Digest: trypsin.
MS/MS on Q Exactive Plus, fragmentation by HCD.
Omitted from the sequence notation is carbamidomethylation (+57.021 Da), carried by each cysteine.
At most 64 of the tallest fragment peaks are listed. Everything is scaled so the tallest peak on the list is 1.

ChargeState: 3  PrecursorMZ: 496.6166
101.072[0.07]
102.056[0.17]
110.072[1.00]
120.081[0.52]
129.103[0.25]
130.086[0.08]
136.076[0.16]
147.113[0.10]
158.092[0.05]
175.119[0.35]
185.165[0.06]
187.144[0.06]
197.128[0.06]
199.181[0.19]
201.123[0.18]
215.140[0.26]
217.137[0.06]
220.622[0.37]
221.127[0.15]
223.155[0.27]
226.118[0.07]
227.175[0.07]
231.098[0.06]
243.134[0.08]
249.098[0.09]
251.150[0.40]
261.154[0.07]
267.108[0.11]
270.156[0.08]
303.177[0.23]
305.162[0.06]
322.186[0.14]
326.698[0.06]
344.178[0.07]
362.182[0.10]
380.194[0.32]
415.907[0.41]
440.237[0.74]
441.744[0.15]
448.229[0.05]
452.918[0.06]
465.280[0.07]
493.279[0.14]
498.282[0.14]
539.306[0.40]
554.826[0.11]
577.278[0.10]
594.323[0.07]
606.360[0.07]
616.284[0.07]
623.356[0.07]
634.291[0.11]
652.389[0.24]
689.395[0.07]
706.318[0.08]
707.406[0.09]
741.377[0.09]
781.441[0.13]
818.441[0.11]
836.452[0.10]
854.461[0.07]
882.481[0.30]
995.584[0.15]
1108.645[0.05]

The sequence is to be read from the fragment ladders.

Converting the precursor at m/z 496.6166 (3+) to neutral mass gives 1486.828 Da.

The y-ion series, read from the C-terminus, with a start of 19.018 (water plus a proton):
y1 175.119: +156.101 = R
y2 303.177: +128.058 = Q
y3 440.237: +137.060 = H
y4 539.306: +99.069 = V
y5 652.389: +113.083 = L/I
y7 882.481: +230.092 = possibly E + T, or M + V
y9 1108.645: +226.164 = perhaps L/I + L/I
Going from the last y ion to the whole peptide (MH+): 379.19 = a gap, left open

Take a proton (1.007) as the start and read the b series from the N-terminus:
b2 243.134: +242.127 = possibly E + L/I, or K + N
b3 380.194: +137.060 = H
b4 493.279: +113.085 = L/I
b5 606.360: +113.081 = L/I
b6 707.406: +101.046 = T
b7 836.452: +129.046 = E

Partial sequence: [242.127]HLLTELVHQR. L stands for leucine or isoleucine, which have the same mass.

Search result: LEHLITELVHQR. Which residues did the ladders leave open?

- LE: calculated 242.127, observed 242.127
Peptide mass: 1486.826 Da (calculated).

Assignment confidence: firm, 99%
Peak labels:
| m/z | ion |
|---|---|
| 110.072 | imm. H |
| 440.237 | y3 |
| 415.907 | y10+++ |
| 539.306 | y4 |
| 251.150 | HL internal |
| 220.622 | y3++ |
| 175.119 | y1 |
| 380.194 | b3 |
| 882.481 | y7 |
| 223.155 | HL-CO internal |
| 215.140 | a2 |
| 652.389 | y5 |
| 303.177 | y2 |
| 199.181 | LI-CO internal |
| 102.056 | imm. E |
| 441.744 | y7++ |
| 493.279 | b4 |
| 498.282 | y8++ |
| 818.441 | b7-H2O |
| 267.108 | EH internal |
| 554.826 | y9++ |
| 362.182 | b3-H2O |
| 836.452 | b7 |
| 707.406 | b6 |
| 249.098 | EH-H2O internal |
| 270.156 | y4++ |
| 243.134 | b2 |
| 623.356 | y10++ |
| 227.175 | LI internal |
| 465.280 | a4 |
| 101.072 | imm. Q |
| 606.360 | b5 |
| 689.395 | b6-H2O |
| 231.098 | TE internal |
| 326.698 | y5++ |
| 1108.645 | y9 |
| 158.092 | y1-NH3 |